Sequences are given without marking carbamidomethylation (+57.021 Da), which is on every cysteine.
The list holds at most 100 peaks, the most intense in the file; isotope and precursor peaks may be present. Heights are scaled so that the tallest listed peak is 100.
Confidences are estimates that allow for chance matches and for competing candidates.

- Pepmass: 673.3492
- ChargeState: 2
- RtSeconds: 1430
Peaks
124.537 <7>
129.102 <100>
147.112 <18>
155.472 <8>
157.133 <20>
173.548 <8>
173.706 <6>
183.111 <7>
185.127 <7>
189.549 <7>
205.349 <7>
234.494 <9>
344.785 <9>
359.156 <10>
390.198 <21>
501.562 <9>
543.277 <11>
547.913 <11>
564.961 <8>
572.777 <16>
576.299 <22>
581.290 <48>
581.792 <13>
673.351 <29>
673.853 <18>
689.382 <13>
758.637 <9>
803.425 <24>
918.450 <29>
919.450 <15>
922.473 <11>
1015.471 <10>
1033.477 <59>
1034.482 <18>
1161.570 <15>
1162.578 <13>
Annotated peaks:
147.112  y(1) +K
390.198  y(3) +NE
576.299  y(5) +SV
689.382  y(6) +I
803.425  y(7) +N
918.450  y(8) +N[+0.9840]
1033.477  y(9) +D
1161.570  y(10) +K
581.290  y(10)(2+)
185.127  b(2) +AL
543.277  b(5) +KDN[+0.9840]
129.102  y(1)-H2O
1015.471  y(9)-H2O
572.777  y(10)-NH3(2+)
157.133  a(2)
673.351  precursor(2+)
359.156  int. KDN[+0.9840]
581.792  y(10)(2+) isotope
673.853  precursor(2+) isotope
919.450  y(8) isotope
1034.482  y(9) isotope
1162.578  y(10) isotope
Best candidate: ALKDN[+0.9840]NISVNEK (very strong)
PTMs: deamidation on N5
Theoretical neutral mass: 1344.6885 Da
Precursor mass error: -3.5 ppm
Source protein: Transcriptional regulator, LacI family (Fjoh_1615, A5FJH4)
Position in protein: 209-220
Order taken from the database: A1-L2, S8-V9, N10-E11

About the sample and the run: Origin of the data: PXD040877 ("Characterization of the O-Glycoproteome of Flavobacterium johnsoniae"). Species of origin: Flavobacterium johnsoniae UW101. Sample details: strain: UW101; extract: SDS-PAGE gel bands, trypsin digest. Proteins were cut into peptides with trypsin. Data acquired on Orbitrap Fusion Lumos.